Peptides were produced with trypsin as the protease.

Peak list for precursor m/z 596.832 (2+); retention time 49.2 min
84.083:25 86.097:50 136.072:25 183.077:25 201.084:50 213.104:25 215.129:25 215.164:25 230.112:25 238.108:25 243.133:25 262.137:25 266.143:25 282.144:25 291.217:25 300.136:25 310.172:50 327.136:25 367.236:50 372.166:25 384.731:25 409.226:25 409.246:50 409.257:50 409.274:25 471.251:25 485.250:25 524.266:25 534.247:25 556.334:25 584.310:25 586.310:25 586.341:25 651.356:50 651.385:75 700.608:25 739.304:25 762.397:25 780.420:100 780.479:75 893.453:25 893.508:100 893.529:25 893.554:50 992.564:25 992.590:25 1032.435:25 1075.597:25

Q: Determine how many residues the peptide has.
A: The peptide has 10 residues.

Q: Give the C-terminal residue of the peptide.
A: K, that is, lysine.

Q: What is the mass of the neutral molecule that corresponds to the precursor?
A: 1191.649 Da, i.e. (m/z − 1.00728) × 2.

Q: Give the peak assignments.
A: 86.097 (imm. L/I), 183.077 (b2-18), 201.084 (b2), 282.144 (b3-18), 310.172 (y2), 409.246 (y3), 524.266 (b5-18), 762.397 (y6-18), 780.420 (y6), 893.508 (y7), 992.564 (y8)

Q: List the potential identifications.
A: EAVIEEIVYK (secure)